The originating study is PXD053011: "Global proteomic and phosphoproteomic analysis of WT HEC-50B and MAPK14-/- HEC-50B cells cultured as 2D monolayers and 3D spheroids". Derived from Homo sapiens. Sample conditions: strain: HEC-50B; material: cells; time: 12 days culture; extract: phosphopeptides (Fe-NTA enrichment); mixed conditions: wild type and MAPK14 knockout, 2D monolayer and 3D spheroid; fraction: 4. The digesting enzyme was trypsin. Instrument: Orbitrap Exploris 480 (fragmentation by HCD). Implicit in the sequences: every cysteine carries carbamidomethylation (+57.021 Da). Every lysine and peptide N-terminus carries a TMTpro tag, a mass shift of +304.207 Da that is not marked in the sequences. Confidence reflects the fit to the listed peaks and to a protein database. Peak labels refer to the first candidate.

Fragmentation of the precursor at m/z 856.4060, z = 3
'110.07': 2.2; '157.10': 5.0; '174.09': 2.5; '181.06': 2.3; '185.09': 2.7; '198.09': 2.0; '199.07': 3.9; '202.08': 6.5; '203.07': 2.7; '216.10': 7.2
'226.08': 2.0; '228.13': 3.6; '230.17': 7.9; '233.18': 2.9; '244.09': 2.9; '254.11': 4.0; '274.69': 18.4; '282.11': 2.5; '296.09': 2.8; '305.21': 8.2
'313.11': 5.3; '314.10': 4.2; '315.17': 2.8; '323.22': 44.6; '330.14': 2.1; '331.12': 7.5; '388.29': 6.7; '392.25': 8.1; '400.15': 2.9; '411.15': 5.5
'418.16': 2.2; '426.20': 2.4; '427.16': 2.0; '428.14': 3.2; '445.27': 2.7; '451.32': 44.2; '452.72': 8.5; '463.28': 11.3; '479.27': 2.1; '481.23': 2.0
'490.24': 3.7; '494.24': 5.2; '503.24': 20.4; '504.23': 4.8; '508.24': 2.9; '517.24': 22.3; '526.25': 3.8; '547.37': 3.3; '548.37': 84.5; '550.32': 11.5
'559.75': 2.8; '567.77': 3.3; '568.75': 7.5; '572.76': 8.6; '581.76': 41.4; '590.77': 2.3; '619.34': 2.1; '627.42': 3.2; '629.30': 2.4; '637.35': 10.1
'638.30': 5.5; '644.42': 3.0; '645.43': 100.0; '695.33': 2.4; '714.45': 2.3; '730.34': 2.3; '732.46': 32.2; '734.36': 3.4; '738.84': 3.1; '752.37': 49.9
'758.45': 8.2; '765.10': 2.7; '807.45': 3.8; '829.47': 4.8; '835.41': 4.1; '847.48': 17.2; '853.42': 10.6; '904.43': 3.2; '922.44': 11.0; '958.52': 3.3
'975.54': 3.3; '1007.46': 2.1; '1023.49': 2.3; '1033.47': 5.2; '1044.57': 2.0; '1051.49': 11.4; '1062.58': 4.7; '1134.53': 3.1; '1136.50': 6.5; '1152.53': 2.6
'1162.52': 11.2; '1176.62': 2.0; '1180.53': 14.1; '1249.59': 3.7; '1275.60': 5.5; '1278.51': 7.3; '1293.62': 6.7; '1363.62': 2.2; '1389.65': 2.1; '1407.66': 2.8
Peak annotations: y1 +K (451.32), y2 +P (548.37), y2++ (274.69), y3 +P (645.43), y3++ (323.22), y4 +S (732.46), y5 +D (847.48), y6 +Q (975.54), y7 +S (1062.58), y8 +N (1176.62), b1 +S (392.25), b2 +A (463.28), b3 +S (550.32), b4 +S (637.35), b5 +D (752.37), b6 +T (853.42), b9 +S(+79.97)EE (1278.51), y3-H2O (627.42), y4-H2O (714.45), y5-H2O (829.47), y6-NH3 (958.52), y6-H2O++ (479.27), y7-H2O (1044.57), b2-H2O (445.27), b4-H2O (619.34), b5-H2O (734.36), b6-H2O (835.41), b7-H3PO4 (922.44), b8-H3PO4 (1051.49), b9-H3PO4 (1180.53), b10-H3PO4 (1293.62), b11-H3PO4 (1407.66), internal SP-CO (157.10), internal NS-CO (174.09), internal SP (185.09), internal SQ-H2O (198.09), internal NS (202.08), internal SD (203.07), internal SQ (216.10), internal LN (228.13), internal QD (244.09), internal SQD-H2O (313.11), internal LNS (315.17), internal NSQ (330.14), internal SQD (331.12), internal SQDS (418.16), tag ion (305.21)
Sequences that fit:
1. SASSDTS(+79.97)EELNSQDSPPK (98%)
Molecular formula: C90[13C]14H170N23[15N]4O45P
Mass error: +1.1 ppm
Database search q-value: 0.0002
Protein: Na(+)/H(+) exchange regulatory cofactor NHE-RF1 (NHERF1, O14745)
Residues: 288-305
Order taken from the database: S7-E9